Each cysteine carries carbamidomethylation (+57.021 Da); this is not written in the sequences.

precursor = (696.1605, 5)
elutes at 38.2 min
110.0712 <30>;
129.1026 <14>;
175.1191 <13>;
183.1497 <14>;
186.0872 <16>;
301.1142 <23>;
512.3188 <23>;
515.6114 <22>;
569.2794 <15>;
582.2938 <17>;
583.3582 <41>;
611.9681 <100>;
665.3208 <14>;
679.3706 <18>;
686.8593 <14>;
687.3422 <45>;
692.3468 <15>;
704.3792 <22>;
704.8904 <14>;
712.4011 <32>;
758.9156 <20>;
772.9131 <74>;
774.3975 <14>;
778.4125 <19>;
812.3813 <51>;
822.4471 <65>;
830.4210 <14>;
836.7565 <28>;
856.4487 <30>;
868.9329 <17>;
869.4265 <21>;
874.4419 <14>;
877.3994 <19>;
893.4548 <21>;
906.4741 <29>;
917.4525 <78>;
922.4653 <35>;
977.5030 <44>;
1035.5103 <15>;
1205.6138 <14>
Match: RLELAESGLTSHLHVPLGENSVHECSVHIQK
Certainty: good
Modifications: only the fixed ones; Formula: C149H242N46O48S; Calculated monoisotopic mass: 3475.7630 Da; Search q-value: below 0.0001; Observed mass: 3475.766 Da; Residues the ladder does not order: R1-L4, T10-L13, G18-V22, H23-K31
Identified fragments: imm H = 110.07 | y1-H2O = 129.10 | b4 = 512.32 | b14^3 = 515.61 | y9^2 = 569.28 | b5 = 583.36 | y16^3 = 611.97 | b13^2 = 704.38 | b6 = 712.40 | b14^2 = 772.91 | y14^2 = 812.38 | b15^2 = 822.45 | y22^3 = 836.76 | b8 = 856.45 | y15^2 = 868.93 | y23^3 = 874.44 | y24^3 = 893.45 | y16^2 = 917.45 | y25^3 = 922.47 | y18^2 = 1035.51
Likely co-fragmented peptide: GQDLAQLM[+15.9949]TEIR, charge 2, m/z 695.85; its peaks: y1 = 175.12 | b2 = 186.09 | b3 = 301.11 | y6 = 778.41 | y7 = 906.47 | y8 = 977.50 | y10 = 1205.61

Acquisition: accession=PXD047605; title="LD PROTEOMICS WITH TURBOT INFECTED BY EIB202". organism=Scophthalmus maximus. Experimental condition: material: liver lipid droplets; time: 48 hours post-injection; treatment: PBS injection (control). Digest: trypsin. Precursors were fragmented using HCD; instrument: Q Exactive HF.